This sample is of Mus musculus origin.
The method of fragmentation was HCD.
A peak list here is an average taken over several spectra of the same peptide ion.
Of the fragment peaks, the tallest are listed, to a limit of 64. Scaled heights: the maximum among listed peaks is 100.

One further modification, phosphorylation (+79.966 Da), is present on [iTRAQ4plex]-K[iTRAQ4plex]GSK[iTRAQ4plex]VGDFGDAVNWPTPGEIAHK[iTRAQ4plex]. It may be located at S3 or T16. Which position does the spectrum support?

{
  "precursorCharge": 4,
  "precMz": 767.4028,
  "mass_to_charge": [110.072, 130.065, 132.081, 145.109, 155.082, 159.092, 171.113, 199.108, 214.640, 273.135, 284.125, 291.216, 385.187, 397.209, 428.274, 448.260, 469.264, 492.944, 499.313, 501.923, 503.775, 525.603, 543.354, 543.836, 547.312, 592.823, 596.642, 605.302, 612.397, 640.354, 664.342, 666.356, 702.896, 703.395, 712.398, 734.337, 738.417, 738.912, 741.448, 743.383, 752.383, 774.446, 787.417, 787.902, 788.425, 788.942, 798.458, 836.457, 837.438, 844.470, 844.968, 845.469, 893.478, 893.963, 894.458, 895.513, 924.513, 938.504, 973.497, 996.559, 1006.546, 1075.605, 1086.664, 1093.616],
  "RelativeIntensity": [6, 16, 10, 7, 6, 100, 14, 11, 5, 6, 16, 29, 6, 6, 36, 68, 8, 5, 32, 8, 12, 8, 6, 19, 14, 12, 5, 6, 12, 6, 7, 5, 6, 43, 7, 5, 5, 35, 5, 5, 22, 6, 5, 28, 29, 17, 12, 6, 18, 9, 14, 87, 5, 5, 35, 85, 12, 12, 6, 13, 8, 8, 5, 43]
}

The modified site is S3, giving [iTRAQ4plex]-K[iTRAQ4plex]GS[Phospho]K[iTRAQ4plex]VGDFGDAVNWPTPGEIAHK[iTRAQ4plex]. The observation of b11 2+ at 787.902, b13 2+ at 894.458 and y9 at 1093.616 is consistent with S3 and inconsistent with T16.

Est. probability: 0.99
Explained peaks: 110.072 (imm(H)) | 145.109 (tag ion) | 155.082 (internal PG) | 159.092 (imm(W)) | 171.113 (internal AV) | 199.108 (internal PT) | 214.640 (y2 2+) | 284.125 (internal PGE) | 291.216 (y1) | 385.187 (internal WPT) | 397.209 (internal PGEI) | 428.274 (y2) | 448.260 (y7 2+) | 499.313 (y3) | 501.923 (b10 3+) | 525.603 (b11 3+) | 543.354 (b3-H3PO4) | 543.836 (b7-H3PO4 2+) | 547.312 (y9 2+) | 592.823 (b7 2+) | 596.642 (b13 3+) | 605.302 (internal PGEIAH) | 612.397 (y4) | 640.354 (y10 2+) | 666.356 (b8 2+) | 703.395 (b10-H3PO4 2+) | 738.912 (b11-H3PO4 2+) | 741.448 (y5) | 743.383 (b10-H2O 2+) | 752.383 (b10 2+) | 787.902 (b11 2+) | 798.458 (y6) | 837.438 (b12 2+) | 845.469 (b13-H3PO4 2+) | 894.458 (b13 2+) | 895.513 (y7) | 938.504 (b14-H3PO4 2+) | 996.559 (y8) | 1075.605 (y9-H2O) | 1086.664 (b7-H3PO4) | 1093.616 (y9)